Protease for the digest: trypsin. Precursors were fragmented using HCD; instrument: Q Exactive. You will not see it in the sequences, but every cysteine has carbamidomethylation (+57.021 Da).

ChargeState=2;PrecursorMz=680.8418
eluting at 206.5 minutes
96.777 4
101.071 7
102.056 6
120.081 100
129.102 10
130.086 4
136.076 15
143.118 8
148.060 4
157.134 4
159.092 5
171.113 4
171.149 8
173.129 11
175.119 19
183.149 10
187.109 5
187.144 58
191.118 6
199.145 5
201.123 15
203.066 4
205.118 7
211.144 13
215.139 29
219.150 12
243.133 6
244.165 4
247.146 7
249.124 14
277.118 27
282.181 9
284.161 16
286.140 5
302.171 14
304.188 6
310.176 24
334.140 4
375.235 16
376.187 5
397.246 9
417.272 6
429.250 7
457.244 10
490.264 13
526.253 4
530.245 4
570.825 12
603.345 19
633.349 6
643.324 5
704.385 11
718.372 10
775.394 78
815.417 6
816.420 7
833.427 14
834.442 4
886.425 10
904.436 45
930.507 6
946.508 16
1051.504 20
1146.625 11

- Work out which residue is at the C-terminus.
  It is arginine (R).

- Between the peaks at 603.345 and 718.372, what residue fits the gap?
  Gap of 115.027 observed, consistent with residue mass 115.027 for aspartate (D).

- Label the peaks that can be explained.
  175.119 = y1, 375.235 = y3, 490.264 = y4, 603.345 = y5, 718.372 = y6, 775.394 = y7, 904.436 = y8, 1051.504 = y9, 526.253 = y9++, 310.176 = b3, 457.244 = b4, 886.425 = y8-H2O, 282.181 = a3, 429.250 = a4, 171.149 = internal VV-CO, 173.129 = internal SL-CO, 199.145 = internal VV, 201.123 = internal SL, 203.066 = internal DS, 219.150 = internal VF-CO, 247.146 = internal VF, 249.124 = internal FE-CO, 277.118 = internal FE, 286.140 = internal GDL, 334.140 = internal FEG, 376.187 = internal VFE, 101.071 = Q immonium, 102.056 = E immonium, 120.081 = F immonium

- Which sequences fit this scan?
  [Gln->pyro-Glu]-QVVFEGDLDSLR
Confidence: 0.99
Alternatives: none

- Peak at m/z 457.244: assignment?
  Ion: b4. m/z: 457.244. Corresponds to the first 4 residues (QVVF), charge 1+.

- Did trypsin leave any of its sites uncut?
  No, none.